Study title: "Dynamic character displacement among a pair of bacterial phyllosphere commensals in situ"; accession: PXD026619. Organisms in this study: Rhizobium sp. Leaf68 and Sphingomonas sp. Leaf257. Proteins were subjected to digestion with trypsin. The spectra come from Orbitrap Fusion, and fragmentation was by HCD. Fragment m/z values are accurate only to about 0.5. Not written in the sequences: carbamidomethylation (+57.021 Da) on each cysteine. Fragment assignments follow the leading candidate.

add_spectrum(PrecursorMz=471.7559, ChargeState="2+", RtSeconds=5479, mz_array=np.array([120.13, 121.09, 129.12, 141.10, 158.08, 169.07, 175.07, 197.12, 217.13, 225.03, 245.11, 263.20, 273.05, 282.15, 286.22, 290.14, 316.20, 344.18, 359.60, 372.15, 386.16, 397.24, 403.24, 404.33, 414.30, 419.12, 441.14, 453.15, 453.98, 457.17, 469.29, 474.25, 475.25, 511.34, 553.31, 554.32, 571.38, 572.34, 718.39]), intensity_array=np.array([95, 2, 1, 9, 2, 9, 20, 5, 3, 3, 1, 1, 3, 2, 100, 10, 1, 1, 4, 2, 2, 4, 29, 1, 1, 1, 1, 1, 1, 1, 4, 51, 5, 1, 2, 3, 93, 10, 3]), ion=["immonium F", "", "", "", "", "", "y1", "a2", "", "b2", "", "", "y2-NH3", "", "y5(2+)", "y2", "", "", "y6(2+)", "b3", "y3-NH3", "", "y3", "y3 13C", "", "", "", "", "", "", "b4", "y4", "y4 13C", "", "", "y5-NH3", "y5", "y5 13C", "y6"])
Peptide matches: {"[Gln->pyro-Glu]-QLFPALDR": "secure, 99%"}
Modifications: cyclisation to pyroglutamate on the N-terminus | Calculated monoisotopic mass: 941.4971 Da | Mass error: +0.2 ppm | Cleavages seen: 6 of 7 | Source protein: Fumarate hydratase class II (fumC, A0ABU5LU46) | Position in protein: 162-169 | Order not shown by the fragments: Q1-L2